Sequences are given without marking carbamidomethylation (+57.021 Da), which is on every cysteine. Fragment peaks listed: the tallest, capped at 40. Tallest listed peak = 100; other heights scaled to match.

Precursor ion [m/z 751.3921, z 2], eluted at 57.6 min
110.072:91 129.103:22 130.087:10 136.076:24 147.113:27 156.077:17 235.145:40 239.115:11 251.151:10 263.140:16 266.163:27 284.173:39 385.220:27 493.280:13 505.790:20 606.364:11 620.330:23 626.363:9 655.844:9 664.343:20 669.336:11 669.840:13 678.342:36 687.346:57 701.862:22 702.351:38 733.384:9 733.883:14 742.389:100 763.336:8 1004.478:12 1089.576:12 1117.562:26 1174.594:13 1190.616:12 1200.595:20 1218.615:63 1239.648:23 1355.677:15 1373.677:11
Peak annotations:
147.113  y1
284.173  y2
385.220  y3
626.363  y6
505.790  y9++
1239.648  y12
620.330  y12++
701.862  y13++
263.140  b2
763.336  b7
1004.478  b10
1117.562  b11
1218.615  b12
1355.677  b13
678.342  b13++
129.103  y1-H2O
130.087  y1-NH3
266.163  y2-H2O
1200.595  b12-H2O
669.336  b13-H2O++
235.145  a2
1089.576  a11
1190.616  a12
742.389  p-H2O++
239.115  int TH
110.072  imm. H
136.076  imm. Y
669.840  b13-H2O++ M+1
Sequence: VYGGDDRIGALTHK (99%)
Modifications: none; Intensity explained: 77%; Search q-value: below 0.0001; Stretches of unproven order: G3-D5, D6-R7, G9-A10

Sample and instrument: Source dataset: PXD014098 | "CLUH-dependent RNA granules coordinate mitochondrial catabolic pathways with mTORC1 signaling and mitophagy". Organism of origin: Mus musculus. Experimental condition: material: primary hepatocytes; genotype: liver-specific Cluh knockout. The protein sample was treated with trypsin for digestion. MS instrument: Q Exactive | fragmentation: HCD.